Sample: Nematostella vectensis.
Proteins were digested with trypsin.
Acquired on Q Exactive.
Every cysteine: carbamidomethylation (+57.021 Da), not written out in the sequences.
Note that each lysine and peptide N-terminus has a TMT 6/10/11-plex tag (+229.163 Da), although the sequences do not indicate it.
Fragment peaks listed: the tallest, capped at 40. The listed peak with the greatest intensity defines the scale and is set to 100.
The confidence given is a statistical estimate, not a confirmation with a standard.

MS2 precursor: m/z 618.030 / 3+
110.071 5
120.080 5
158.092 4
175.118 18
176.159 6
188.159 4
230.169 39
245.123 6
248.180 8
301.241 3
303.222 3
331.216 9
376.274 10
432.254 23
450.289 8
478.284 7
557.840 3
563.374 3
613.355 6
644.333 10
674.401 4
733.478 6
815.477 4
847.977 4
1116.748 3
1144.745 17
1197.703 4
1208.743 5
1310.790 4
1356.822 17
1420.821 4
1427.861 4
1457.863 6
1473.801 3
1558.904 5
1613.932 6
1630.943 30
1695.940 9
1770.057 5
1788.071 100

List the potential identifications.
TFLM[Oxidation]IKPDAVSR (prob. 99%)

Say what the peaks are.
120.080 -> imm. F, 158.092 -> y1-NH3, 175.118 -> y1, 230.169 -> cleaved tag, 245.123 -> y2-NH3, 303.222 -> a1, 331.216 -> b1, 432.254 -> y4, 450.289 -> a2, 478.284 -> b2, 557.840 -> y8(2+), 563.374 -> a3, 644.333 -> y6, 674.401 -> b4-CH4SO, 1144.745 -> b6-CH4SO, 1197.703 -> y9-CH4SO, 1208.743 -> b6, 1310.790 -> y10-CH4SO, 1356.822 -> b8-CH4SO, 1420.821 -> b8, 1427.861 -> b9-CH4SO, 1457.863 -> y11-CH4SO

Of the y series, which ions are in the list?
y1, y4, y6 and y8.

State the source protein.
Nucleoside diphosphate kinase (NEMVEDRAFT_v1g169568, A7SE68), residues 7 to 18.